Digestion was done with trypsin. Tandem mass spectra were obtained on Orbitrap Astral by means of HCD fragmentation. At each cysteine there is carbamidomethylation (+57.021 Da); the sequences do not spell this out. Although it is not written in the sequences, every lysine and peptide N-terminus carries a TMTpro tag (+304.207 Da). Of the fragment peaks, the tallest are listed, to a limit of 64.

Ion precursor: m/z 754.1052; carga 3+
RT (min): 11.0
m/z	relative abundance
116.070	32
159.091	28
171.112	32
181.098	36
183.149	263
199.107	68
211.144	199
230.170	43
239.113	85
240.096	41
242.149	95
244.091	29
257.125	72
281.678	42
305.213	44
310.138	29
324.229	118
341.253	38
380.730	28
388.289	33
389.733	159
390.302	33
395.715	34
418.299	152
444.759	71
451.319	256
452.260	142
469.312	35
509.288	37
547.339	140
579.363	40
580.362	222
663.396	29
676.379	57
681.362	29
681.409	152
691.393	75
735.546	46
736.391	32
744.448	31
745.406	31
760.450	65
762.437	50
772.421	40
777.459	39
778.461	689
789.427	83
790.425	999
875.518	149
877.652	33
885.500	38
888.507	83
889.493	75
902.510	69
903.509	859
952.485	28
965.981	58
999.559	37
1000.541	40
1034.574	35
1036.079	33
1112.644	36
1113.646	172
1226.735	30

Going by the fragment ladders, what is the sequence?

The 3+ precursor ion, m/z 754.1052, has neutral mass 2259.294 Da.

For the y series, read from the C-terminus and start from water plus a proton (19.018):
y1 451.319: +432.301 = K(+304.21)
y2 580.362: +129.043 = E
y3 681.409: +101.047 = T
y4 778.461: +97.052 = P
y6 1034.574: +256.113 = tentatively Q + Q
Mass difference, last y ion to MH+: 1225.73 = an unassigned stretch

The b-ion series, read from the N-terminus, with a start of 1.007 (one proton):
b1 418.299: +417.292 = L/I with the terminal +304.21
b2 547.339: +129.040 = E
b3 676.379: +129.040 = E
b4 790.425: +114.046 = N
b5 903.509: +113.084 = L/I
b7 1113.646: +210.137 = maybe L/I + P; order not shown
b8 1226.735: +113.089 = L/I

Partial sequence: LEENL[210.137 Da]L[256.113 Da]PTEK. I and L are not distinguished.

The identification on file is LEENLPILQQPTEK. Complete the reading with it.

- PI: calculated 210.137, observed 210.137
- QQ: calculated 256.117, observed 256.113
Calculated mass 2259.297 Da; observed 2259.294 Da.

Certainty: 0.99
Peak labels: 171.112 = int PT-CO, 181.098 = int PT-H2O, 183.149 = int LP-CO, 199.107 = int PT, 211.144 = int LP, 242.149 = int LQ, 244.091 = int EN, 257.125 = int QQ, 281.678 = y2-H2O 2+, 305.213 = whole tag, 324.229 = int LPI, 380.730 = y4-H2O 2+, 389.733 = y4 2+, 390.302 = a1, 418.299 = b1, 444.759 = y5-H2O 2+, 451.319 = y1, 547.339 = b2, 580.362 = y2, 663.396 = y3-H2O, 676.379 = b3, 681.409 = y3, 760.450 = y4-H2O, 772.421 = b4-H2O, 778.461 = y4, 790.425 = b4, 875.518 = a5, 885.500 = b5-H2O, 888.507 = y5-H2O, 889.493 = y5-NH3, 903.509 = b5, 1034.574 = y6, 1113.646 = b7, 1226.735 = b8